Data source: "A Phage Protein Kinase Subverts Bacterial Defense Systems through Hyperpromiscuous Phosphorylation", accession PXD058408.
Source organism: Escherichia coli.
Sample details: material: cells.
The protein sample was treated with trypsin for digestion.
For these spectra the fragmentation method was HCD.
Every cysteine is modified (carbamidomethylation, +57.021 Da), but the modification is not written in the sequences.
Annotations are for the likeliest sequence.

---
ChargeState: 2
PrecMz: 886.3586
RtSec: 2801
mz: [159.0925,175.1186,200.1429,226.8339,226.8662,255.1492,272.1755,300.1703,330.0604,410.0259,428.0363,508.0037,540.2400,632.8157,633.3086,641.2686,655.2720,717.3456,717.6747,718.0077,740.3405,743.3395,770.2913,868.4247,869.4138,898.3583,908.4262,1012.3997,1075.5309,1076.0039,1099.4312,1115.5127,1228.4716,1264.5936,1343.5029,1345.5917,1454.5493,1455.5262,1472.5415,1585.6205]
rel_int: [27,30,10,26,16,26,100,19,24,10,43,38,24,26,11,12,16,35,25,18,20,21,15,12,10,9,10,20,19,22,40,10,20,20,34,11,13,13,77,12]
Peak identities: y1 +R (175.1186), y4 +SYD (540.2400), y5 +D (655.2720), y6 +D (770.2913), y7 +Q (898.3583), y8 +N (1012.3997), y9 +S (1099.4312), y10 +E (1228.4716), y11 +D (1343.5029), y12 +E (1472.5415), y13 +I (1585.6205), b2 +WI (300.1703), y12-H2O (1454.5493), y12-NH3 (1455.5262), a2 (272.1755), W immonium (159.0925)
Peptide candidates:
* WIEDESNQDDSYDR, secure
Chemical formula: C73H102N20O32
Mass error: +3.2 ppm
Bonds covered: 11 of 13
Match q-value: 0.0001
Species: Escherichia coli
Observed mass: 1770.703 Da